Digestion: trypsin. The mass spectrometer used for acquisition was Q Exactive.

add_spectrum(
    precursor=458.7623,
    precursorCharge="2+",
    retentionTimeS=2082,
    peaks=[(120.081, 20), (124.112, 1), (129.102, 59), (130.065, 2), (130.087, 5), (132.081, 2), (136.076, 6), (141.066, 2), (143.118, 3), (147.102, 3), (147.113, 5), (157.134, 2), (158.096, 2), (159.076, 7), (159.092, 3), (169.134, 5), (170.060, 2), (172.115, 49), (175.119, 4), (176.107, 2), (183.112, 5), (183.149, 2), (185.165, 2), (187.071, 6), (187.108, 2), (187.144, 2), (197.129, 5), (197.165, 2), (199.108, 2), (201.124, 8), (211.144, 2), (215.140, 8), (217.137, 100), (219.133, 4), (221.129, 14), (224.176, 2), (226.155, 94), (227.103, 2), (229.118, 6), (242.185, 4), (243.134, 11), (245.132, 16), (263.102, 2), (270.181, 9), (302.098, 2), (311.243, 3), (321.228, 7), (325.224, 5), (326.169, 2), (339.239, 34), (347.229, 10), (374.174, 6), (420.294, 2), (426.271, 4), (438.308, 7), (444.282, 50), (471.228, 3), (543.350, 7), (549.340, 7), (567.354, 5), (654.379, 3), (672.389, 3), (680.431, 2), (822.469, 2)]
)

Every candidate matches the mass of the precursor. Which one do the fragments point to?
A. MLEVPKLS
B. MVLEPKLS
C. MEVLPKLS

MLEVPKLS (A). Series b and y, matched ions: 7 for A, 3 for B and 3 for C.

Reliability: secure, 98%
Assigned peaks: {"a2": 217.137, "y4": 444.282, "internal PKL": 339.239, "b2": 245.132, "y3": 347.229, "y2-H2O": 201.124, "y5": 543.350, "internal VPKL": 438.308, "b3": 374.174, "internal VPK": 325.224, "y4-H2O": 426.271, "y2": 219.133, "y6-H2O": 654.379, "y6": 672.389, "internal EVP": 326.169}